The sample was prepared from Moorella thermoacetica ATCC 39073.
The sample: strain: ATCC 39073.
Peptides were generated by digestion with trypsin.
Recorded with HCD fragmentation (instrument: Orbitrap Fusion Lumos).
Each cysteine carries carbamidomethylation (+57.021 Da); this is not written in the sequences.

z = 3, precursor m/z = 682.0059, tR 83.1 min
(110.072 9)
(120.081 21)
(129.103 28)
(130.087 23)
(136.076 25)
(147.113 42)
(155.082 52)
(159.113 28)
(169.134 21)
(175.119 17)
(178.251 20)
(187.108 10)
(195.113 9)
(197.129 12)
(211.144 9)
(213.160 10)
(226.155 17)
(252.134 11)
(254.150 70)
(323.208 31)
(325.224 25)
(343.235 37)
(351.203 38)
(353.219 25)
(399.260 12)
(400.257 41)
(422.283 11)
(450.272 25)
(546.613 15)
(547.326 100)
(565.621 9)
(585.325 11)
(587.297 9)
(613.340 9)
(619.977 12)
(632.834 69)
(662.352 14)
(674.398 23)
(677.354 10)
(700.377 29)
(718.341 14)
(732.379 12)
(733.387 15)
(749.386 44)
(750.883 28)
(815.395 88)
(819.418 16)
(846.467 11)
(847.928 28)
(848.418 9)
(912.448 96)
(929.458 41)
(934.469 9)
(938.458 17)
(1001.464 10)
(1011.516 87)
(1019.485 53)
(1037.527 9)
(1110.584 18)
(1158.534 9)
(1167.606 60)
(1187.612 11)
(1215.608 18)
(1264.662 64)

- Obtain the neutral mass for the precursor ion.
  2042.996 Da, which is the difference m/z − 1.00728 multiplied by 3.

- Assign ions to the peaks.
  175.12 = y1 +R; 587.30 = y4 +PWE; 700.38 = y5 +L; 815.40 = y6 +D; 677.35 = y11 2+; 750.88 = y12 2+ +F; 819.42 = y13 2+ +H; 847.93 = y14 2+ +G; 565.62 = y14 3+; 929.46 = y15 2+ +Y; 619.98 = y15 3+; 187.11 = b2 +SV; 159.11 = a2; 110.07 = H immonium; 120.08 = F immonium; 136.08 = Y immonium

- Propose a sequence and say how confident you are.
  1. SVYGHFGRPDLDLPWER, 98%